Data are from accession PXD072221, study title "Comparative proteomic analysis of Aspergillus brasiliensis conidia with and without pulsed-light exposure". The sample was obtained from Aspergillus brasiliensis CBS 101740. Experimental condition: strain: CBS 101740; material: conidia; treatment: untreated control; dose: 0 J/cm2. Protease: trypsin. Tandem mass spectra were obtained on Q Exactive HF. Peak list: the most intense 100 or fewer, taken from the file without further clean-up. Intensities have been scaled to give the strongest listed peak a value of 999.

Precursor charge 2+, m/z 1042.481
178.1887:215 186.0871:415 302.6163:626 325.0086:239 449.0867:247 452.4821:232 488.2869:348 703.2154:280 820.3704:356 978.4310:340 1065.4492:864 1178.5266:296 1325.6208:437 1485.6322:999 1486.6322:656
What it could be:
  ANISNVC[Carbamidomethyl]FLSSAGC[Carbamidomethyl]DLAER | strong, 90%
Monoisotopic mass: 2082.9463 Da | Matched intensity: 72% | Bonds covered: 8 of 18 | Protein: NmrA-like domain-containing protein (ASPBRDRAFT_208055, A0A1L9UF33) | Location: 104-122 | Protein's organism: Aspergillus brasiliensis | Measured neutral mass: 2082.947 Da | Order not shown by the fragments: A1-N2, I3-V6, S11-A12, G13-D15, L16-R19
Assigned peaks:
  186.0871 b2
  488.2869 y4
  820.3704 y7
  978.4310 y9
  1065.4492 y10
  1178.5266 y11
  1325.6208 y12
  1485.6322 y13
  1486.6322 y13 isotope